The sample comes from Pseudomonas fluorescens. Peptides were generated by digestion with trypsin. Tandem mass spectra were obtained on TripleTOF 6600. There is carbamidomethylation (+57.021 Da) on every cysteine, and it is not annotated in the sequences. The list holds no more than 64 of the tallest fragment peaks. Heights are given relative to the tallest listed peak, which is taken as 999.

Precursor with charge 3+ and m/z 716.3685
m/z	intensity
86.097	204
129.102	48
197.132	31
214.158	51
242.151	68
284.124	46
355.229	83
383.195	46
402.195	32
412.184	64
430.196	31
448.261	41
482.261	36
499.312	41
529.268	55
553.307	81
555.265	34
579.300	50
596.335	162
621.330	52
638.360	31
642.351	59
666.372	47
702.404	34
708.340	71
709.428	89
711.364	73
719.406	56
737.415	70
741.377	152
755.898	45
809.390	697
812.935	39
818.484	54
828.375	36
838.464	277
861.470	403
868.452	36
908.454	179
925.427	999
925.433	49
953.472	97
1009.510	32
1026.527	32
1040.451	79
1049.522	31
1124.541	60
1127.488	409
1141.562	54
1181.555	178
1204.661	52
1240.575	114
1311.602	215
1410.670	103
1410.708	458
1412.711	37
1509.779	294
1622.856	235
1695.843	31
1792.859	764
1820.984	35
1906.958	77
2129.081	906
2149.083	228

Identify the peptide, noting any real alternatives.
  QLLPDAVVAISDPSWENHR - near certain

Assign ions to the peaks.
555.265 → y4
828.375 → y6
925.427 → y7
1040.451 → y8
1127.488 → y9
1240.575 → y10
1311.602 → y11
1410.670 → y12
1792.859 → y16
953.472 → y17++
242.151 → b2
355.229 → b3
638.360 → b6
737.415 → b7
621.330 → b6-NH3
719.406 → b7-H2O
818.484 → b8-H2O
1204.661 → b12-H2O
214.158 → a2
709.428 → a7
284.124 → int PDA
383.195 → int PDAV
482.261 → int PDAVV
86.097 → immonium L/I

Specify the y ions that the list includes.
y4, y6, y7, y8, y9, y10, y11, y12, y16 and y17.

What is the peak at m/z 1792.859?
Ion y16 is the peak at m/z 1792.859: the last 16 residues (PDAVVAISDPSWENHR), charge 1+.

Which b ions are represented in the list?
b2, b3, b6 and b7.

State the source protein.
Aminotransferase (tyrB, A0A5E6MNL5), residues 118 to 136; the same sequence is also encoded elsewhere (other genes: 8).